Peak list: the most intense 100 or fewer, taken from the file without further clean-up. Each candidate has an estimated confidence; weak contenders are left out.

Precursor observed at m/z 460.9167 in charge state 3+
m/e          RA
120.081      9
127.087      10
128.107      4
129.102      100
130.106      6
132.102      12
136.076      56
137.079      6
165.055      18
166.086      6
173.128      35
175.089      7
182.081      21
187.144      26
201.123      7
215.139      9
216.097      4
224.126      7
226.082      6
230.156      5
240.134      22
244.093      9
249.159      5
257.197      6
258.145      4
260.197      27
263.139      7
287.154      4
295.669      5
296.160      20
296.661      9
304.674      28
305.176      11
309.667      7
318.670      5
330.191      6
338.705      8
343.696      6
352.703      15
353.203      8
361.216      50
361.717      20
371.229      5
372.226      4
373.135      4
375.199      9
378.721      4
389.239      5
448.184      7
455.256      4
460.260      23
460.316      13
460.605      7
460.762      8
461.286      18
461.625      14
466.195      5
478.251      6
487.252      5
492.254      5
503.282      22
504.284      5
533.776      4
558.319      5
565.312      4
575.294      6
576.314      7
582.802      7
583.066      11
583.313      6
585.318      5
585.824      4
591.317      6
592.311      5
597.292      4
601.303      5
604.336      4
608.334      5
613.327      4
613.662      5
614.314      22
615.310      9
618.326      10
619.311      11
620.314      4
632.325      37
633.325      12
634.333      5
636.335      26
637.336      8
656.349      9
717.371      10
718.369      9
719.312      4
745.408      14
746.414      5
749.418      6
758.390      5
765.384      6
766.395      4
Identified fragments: 132.10 [y1], 260.20 [y2], 389.24 [y3], 503.28 [y4], 632.33 [y5], 745.41 [y6], 257.20 [b2], 129.10 [b2²⁺], 372.23 [b3], 636.34 [b5], 318.67 [b5²⁺], 749.42 [b6], 371.23 [y3-H2O], 614.31 [y5-H2O], 618.33 [b5-H2O], 619.31 [b5-NH3], 309.67 [b5-H2O²⁺], 373.14 [int ENE], 136.08 [imm(Y)], 137.08 [imm(Y) 13C], 504.28 [y4 13C], 620.31 [b5-NH3 13C], 633.33 [y5 13C], 634.33 [y5 13C2], 637.34 [b5 13C], 746.41 [y6 13C]
Suggested sequence: KKDTYIENEKL
Confidence: 0.99
Calculated monoisotopic mass: 1379.7296 Da
Precursor error: -1.0 ppm
Cleavages seen: 8 of 10
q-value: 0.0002
Protein: Dolichyl-diphosphooligosaccharide--protein glycosyltransferase subunit 1 (RPN1, P04843)
Species: Homo sapiens
Measured neutral mass: 1379.728 Da
Residues the ladder does not order: T4-Y5

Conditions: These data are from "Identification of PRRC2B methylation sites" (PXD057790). Organism: Homo sapiens. Anti-HA immunoprecipitation from HEK 293T cells; S-trap digestion with chymotrypsin, reduction and alkylation, Oasis HLB cleanup; nanoAcquity nanoLC on Q Exactive Plus, DDA Top10; Proteome Discoverer search for arginine methylation. Experimental condition: strain: HEK 293T; extract: chymotrypsin digest. Proteins were subjected to digestion with chymotrypsin. MS/MS fragmentation: HCD.